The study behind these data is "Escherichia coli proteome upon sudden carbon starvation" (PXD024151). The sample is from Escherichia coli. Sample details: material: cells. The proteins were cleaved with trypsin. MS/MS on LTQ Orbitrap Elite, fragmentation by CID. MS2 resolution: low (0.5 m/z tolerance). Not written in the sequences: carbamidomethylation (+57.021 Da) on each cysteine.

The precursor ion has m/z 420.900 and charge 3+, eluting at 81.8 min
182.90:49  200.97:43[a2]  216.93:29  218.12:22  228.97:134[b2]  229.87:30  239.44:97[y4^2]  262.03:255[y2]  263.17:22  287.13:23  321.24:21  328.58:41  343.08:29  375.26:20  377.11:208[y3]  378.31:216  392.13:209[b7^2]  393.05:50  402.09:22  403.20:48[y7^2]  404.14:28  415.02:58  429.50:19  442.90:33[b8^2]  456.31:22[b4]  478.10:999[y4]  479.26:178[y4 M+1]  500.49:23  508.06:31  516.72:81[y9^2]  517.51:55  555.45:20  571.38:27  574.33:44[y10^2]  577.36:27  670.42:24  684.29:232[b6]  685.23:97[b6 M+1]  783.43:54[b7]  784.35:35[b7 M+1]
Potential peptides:
  LDVKDIVTDSR, 0.99
Formula: C53H93N15O20
Calculated mass: 1259.6721 Da
Measured neutral mass: 1259.678 Da
Order taken from the database: V3-K4, D5-I6, S10-R11